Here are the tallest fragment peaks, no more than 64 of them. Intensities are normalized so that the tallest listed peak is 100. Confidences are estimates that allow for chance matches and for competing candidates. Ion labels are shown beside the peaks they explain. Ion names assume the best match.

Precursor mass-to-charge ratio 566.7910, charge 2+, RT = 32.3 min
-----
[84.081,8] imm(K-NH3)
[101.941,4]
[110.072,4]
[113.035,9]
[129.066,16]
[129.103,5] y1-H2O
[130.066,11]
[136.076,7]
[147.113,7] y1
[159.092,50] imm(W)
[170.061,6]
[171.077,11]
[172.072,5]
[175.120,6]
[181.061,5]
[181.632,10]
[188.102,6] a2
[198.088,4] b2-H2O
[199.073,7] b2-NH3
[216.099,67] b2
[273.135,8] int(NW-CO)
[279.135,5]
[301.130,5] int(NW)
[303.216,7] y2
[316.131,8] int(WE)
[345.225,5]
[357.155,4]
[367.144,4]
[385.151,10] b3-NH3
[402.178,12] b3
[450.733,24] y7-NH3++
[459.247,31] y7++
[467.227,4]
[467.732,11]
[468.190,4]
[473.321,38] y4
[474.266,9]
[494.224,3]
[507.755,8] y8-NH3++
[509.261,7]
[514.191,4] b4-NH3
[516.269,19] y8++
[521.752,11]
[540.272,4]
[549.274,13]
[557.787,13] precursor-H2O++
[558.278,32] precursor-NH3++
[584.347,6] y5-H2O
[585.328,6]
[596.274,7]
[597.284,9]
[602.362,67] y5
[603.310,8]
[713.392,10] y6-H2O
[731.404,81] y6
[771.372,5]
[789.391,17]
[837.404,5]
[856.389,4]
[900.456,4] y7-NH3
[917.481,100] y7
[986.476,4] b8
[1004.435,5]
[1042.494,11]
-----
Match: TNWEEGLRK, 0.99
Calculated mass: 1131.5673 Da | Precursor error: +0.2 ppm | Explained intensity: 72% | Bonds covered: 7 of 8 | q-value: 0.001 | Precursor neutral mass: 1131.567 Da

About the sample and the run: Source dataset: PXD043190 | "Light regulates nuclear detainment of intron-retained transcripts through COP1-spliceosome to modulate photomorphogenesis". The analysed material came from Arabidopsis thaliana. Sample details: genotype: DCS2 overexpression (YFP tag); treatment: immunoprecipitation bait DCS2 (YFP tag). Digestion: trypsin. Spectra from Orbitrap Fusion, fragmentation method HCD.